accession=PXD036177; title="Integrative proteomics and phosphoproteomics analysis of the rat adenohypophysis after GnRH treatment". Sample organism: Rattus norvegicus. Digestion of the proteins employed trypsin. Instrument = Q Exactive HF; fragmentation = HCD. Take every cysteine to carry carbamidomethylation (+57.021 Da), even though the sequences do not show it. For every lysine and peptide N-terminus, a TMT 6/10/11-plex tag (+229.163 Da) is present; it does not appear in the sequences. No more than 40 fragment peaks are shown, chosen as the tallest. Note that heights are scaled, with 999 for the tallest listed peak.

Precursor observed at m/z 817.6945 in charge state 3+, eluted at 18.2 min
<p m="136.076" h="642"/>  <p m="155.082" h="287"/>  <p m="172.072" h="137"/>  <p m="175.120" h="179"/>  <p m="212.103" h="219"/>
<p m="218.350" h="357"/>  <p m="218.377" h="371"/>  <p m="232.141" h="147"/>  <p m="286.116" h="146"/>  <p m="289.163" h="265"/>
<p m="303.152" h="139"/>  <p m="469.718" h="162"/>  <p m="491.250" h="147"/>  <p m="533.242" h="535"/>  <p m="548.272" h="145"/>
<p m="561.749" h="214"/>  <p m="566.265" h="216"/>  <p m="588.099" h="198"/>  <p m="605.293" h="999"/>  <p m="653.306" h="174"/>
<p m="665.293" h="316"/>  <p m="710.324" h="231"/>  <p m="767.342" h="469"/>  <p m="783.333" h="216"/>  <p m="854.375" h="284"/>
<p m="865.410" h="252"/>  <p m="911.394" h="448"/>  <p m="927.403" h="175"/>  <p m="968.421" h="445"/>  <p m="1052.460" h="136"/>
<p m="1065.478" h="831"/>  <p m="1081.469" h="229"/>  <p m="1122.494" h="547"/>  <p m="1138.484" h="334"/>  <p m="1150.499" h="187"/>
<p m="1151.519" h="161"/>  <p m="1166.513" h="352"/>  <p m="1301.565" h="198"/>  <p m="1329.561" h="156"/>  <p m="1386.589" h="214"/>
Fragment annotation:
175.120	y1
232.141	y2
289.163	y3
566.265	y6
653.306	y7
710.324	y8
767.342	y9
854.375	y10
911.394	y11
968.421	y12
1065.478	y13
533.242	y13(2+)
1122.494	y14
561.749	y14(2+)
491.250	b2
548.272	b3
605.293	b4
1052.460	b9
1166.513	b10
1329.561	b11
1386.589	b12
155.082	GP internal
172.072	GN internal
212.103	GPG internal
286.116	GGGN internal
136.076	Y immonium
Peptide matches:
- NM(ox)GGP(ox)YGGGNYGPGGSGGSGGYGGR 45%